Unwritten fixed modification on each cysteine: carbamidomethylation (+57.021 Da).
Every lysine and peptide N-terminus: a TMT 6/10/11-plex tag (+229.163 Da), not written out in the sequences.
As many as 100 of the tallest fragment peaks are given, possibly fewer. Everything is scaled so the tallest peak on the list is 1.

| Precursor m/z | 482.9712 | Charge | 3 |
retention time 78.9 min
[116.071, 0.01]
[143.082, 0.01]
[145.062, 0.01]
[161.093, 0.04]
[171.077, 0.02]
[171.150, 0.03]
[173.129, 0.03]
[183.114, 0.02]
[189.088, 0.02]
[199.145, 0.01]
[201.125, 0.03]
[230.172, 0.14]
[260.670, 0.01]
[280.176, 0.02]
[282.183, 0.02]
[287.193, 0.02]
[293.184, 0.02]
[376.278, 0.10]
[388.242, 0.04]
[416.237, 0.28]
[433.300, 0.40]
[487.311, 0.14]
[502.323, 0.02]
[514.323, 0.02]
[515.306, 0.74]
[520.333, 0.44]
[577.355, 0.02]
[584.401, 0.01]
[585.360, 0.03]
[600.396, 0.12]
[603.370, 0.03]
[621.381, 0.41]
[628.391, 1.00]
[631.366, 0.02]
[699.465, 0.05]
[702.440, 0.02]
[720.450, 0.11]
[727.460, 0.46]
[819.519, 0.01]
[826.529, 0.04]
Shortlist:
1. GEVIVVTSGK	almost certain, 99%
Calculated mass: 1445.8859 Da
Error: +4.0 ppm
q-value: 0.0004
Protein match: Septum site-determining protein MinD (Dhaf_4346, B8FUT1)
Precursor neutral mass: 1445.892 Da
Residues the ladder does not order: none
Fragment ions: 145.06 [int. SG], 161.09 [int. TS-CO], 171.08 [int. TS-H2O], 171.15 [int. VV-CO], 173.13 [int. VT-CO], 183.11 [int. VT-H2O], 189.09 [int. TS], 199.15 [int. VV], 201.13 [int. VT], 230.17 [cleaved tag], 260.67 [y3²⁺], 287.19 [b1], 376.28 [y1], 388.24 [a2], 416.24 [b2], 433.30 [y2], 487.31 [a3], 502.32 [y3-H2O], 515.31 [b3], 520.33 [y3], 600.40 [a4], 603.37 [y4-H2O], 621.38 [y4], 628.39 [b4], 699.47 [a5], 702.44 [y5-H2O], 720.45 [y5], 727.46 [b5], 819.52 [y6], 826.53 [b6]

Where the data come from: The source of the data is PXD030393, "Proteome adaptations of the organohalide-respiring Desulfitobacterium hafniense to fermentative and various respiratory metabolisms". The sample was sourced from Desulfitobacterium hafniense DCB-2. Experimental condition: strain: DCB-2; material: cells; extract: OFF-Gel peptide fraction; fraction: 06. Protease for the digest: trypsin. Instrument = Orbitrap Fusion Lumos; fragmentation = HCD.